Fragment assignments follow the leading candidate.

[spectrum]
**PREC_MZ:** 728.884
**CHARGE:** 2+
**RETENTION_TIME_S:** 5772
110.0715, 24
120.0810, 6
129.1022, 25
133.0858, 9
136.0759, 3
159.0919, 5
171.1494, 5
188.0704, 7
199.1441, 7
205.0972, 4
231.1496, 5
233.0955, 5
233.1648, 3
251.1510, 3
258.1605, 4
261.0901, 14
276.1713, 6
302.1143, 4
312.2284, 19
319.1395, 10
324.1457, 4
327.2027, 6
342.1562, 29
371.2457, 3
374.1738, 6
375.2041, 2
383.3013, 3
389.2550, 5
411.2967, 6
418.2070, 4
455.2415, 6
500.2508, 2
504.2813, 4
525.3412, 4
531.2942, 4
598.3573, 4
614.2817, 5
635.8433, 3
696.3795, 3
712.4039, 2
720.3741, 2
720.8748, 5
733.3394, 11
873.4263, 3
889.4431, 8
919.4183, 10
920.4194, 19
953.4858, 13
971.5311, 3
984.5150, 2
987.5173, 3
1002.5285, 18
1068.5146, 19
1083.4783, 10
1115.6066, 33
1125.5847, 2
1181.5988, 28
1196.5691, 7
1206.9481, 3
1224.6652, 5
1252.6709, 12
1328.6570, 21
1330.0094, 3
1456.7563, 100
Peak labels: 205.0972 y1, 342.1562 y2, 455.2415 y3, 696.3795 y5, 953.4858 y7, 1068.5146 y8, 1181.5988 y9, 1328.6570 y10, 276.1713 b2, 389.2550 b3, 504.2813 b4, 889.4431 b7, 1002.5285 b8, 1115.6066 b9, 1252.6709 b10, 324.1457 y2-H2O, 258.1605 b2-H2O, 371.2457 b3-H2O, 984.5150 b8-H2O, 720.3741 prec-NH3²⁺, 1456.7563 prec, 251.1510 int(LH), 110.0715 immonium H, 120.0810 immonium F, 159.0919 immonium W
Leading candidate: KFIDEQQILHW (confidence 99%)
Molecular formula: C69H101N17O18 | Theoretical neutral mass: 1455.7510 Da | Backbone bonds with an ion: 9 of 10 | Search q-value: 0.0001 | Species: Homo sapiens | Measured neutral mass: 1455.753 Da | Residues whose order the peaks leave open: E5-Q6

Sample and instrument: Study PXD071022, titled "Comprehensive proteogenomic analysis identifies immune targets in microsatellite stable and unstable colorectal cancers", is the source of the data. The sample analysed here came from Homo sapiens. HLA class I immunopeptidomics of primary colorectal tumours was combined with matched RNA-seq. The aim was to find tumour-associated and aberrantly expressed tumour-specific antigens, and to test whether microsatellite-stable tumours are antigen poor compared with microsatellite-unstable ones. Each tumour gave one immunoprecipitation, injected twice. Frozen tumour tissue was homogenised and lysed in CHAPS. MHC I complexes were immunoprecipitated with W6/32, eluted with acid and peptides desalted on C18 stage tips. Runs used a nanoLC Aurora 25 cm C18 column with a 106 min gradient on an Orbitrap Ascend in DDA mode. Sample conditions: material: primary tumor tissue (sigmoid colon); clinical group: colon adenocarcinoma; extract: HLA class I peptides (W6/32 immunoprecipitation). Keep in mind that nobody digested this sample with a protease before measuring it. Instrument for these spectra: Orbitrap Ascend.